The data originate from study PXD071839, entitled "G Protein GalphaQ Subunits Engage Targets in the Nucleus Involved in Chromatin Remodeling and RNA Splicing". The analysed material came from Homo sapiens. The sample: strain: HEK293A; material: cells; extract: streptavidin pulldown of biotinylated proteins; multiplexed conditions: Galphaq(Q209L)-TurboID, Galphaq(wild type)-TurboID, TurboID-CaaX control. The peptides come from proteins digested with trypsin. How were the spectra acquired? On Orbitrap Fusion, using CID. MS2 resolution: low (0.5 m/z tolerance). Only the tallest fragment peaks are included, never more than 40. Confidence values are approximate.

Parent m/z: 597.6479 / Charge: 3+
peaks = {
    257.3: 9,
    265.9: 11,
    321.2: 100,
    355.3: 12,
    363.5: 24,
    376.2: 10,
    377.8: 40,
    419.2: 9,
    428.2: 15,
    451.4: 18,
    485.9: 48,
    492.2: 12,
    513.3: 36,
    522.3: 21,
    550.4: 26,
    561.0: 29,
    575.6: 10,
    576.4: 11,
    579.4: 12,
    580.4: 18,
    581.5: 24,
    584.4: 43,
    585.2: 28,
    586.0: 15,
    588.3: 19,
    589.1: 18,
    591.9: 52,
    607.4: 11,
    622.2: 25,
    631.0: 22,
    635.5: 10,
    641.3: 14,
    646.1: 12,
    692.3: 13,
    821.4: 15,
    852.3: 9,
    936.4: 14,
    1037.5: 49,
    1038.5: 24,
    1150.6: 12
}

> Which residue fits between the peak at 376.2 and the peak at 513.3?
Observed difference: 137.1. Matching residue: histidine (H). Residue mass: 137.1.

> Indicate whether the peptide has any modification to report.
Yes, it has a TMTpro tag on the N-terminus.

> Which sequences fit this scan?
[+304.2071]-AHQITDESLESTR
ID confidence: 0.99
Other candidates: none found

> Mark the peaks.
b2 2+ at 257.3, b3 2+ at 321.2, b1 at 376.2, b4 2+ at 377.8, b5 2+ at 428.2, b6 2+ at 485.9, y4 at 492.2, b2 at 513.3, b7 2+ at 550.4, y5-NH3 at 588.3, prec-H2O 3+ at 591.9, y11-H2O 2+ at 631.0, b3 at 641.3, y6 at 692.3, y7 at 821.4, y8 at 936.4, y9 at 1037.5, y9 isotope at 1038.5, y10 at 1150.6

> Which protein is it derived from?
Synaptosomal-associated protein 23 (SNAP23, O00161), residues 13 to 25.